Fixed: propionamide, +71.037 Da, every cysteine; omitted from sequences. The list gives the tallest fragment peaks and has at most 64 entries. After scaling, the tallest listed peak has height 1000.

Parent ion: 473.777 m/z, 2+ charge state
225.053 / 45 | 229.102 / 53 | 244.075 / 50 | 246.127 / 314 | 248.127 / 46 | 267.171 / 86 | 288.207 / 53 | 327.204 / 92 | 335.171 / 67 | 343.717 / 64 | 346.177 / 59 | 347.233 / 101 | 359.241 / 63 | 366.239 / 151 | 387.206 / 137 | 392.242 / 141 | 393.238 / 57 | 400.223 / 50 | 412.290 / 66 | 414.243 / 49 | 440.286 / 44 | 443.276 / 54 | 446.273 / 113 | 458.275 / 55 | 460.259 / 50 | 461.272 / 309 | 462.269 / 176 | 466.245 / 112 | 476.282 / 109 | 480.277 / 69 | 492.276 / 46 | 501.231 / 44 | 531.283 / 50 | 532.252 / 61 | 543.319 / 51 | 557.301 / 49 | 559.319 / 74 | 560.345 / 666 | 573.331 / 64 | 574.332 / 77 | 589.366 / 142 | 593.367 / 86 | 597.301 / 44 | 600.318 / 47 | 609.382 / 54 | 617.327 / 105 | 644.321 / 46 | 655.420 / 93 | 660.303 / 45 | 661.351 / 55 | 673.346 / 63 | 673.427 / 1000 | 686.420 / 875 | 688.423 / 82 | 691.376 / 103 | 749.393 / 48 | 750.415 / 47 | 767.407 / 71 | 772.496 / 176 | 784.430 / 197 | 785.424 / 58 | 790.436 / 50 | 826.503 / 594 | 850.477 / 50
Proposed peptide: CVLVNLSK
Probability: 99%
Modifications: only the fixed ones; Molecular formula: C41H75N11O12S; Calculated monoisotopic mass: 945.5317 Da; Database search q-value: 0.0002; Protein: NudC domain-containing protein 3 (NUDCD3, Q8IVD9); Position in protein: 260-267; Measured neutral mass: 945.539 Da
Matched peaks:
- a2, 246.127
- internal-LVN, 327.204
- y3, 347.233
- b3, 387.206
- internal-LVNL, 440.286
- y4, 461.272
- y5-NH3, 543.319
- y5, 560.345
- b5, 600.318
- y6-H2O, 655.420
- y6, 673.427
- y7, 772.496

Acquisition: The sample analysed here came from Homo sapiens. The protease used was trypsin. Instrument | timsTOF Pro.